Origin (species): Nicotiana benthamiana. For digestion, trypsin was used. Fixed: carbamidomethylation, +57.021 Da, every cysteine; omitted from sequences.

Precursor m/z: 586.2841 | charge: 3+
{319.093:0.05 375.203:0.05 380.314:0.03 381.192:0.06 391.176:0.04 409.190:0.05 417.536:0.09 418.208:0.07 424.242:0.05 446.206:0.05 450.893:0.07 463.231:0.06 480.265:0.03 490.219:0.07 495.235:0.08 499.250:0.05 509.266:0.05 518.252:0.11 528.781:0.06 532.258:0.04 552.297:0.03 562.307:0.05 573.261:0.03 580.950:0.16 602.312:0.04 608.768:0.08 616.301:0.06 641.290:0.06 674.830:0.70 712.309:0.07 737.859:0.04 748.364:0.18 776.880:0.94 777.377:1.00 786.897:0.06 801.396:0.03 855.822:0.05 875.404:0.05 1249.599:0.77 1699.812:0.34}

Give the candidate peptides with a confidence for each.
GFGFVNFVNREDAER
Assignment confidence: confident

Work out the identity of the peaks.
375.203 = y3; 490.219 = y4; 1249.599 = y10; 674.830 = y11^2; 748.364 = y12^2; 499.250 = y12^3; 776.880 = y13^2; 518.252 = y13^3; 1699.812 = y14; 409.190 = b4; 616.301 = y10-18^2; 391.176 = b4-18; 381.192 = a4; 418.208 = GFVN internal; 777.377 = y13^2 13C